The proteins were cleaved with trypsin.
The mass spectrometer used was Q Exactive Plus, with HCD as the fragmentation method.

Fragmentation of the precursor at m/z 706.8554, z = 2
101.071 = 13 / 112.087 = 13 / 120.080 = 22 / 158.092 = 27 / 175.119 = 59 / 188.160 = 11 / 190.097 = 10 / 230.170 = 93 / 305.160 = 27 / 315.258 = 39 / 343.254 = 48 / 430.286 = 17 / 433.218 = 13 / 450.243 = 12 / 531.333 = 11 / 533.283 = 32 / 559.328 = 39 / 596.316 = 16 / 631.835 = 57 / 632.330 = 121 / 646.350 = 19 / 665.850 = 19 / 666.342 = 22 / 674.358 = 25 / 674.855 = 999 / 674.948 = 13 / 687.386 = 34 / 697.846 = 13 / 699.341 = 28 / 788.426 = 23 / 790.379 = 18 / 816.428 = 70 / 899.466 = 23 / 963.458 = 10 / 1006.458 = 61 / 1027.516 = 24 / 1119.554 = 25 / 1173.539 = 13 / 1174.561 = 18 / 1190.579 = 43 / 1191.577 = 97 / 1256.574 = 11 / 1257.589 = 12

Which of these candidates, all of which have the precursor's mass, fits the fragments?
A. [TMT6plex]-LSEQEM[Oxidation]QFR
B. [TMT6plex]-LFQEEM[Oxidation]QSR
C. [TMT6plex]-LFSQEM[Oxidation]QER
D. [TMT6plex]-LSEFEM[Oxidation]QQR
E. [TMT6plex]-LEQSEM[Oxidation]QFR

A, i.e. [TMT6plex]-LSEQEM[Oxidation]QFR.

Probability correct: 0.99
Fragment ions:
674.855	parent-CH4SO 2+
230.170	tag ion
816.428	b5
1006.458	y8-CH4SO
175.119	y1
343.254	b1
315.258	a1
559.328	b3
687.386	b4
533.283	y4-CH4SO
158.092	y1-NH3
305.160	y2-NH3
899.466	b6-CH4SO
120.080	Imm-F
790.379	y6-CH4SO
430.286	b2
697.846	parent-H2O 2+
101.071	Imm-Q
433.218	y3-NH3
112.087	Imm-R-NH3
450.243	y3
531.333	a3
963.458	b6